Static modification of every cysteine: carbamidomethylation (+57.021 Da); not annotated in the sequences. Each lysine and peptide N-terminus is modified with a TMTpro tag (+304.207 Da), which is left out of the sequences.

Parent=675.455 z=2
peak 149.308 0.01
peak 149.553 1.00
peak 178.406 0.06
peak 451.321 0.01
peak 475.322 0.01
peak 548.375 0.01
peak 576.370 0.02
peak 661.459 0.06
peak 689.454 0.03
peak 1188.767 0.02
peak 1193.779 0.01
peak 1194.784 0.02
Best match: IASLIPK
Est. probability: 0.40
Also possible: GILTLPK (prob. 0.35)
Precursor neutral mass: 1348.895 Da
Explained peaks for the leading candidate: y(1) at 451.32; y(2) at 548.38; b(3) at 576.37; y(3) at 661.46; b(4) at 689.45

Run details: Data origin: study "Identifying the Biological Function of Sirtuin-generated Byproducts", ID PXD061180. The sample comes from Homo sapiens. The sample: strain: HCT116; material: cell lysate; extract: soluble fraction after 48-58 °C heat gradient; multiplexed treatments: water control, O-acetyl-ADP-ribose, ADP-ribose, nicotinamide, NAD, AMP (1 mM each). Digestion protease: trypsin. Mass spectrometer: Orbitrap Fusion Lumos. Fragmentation method: HCD.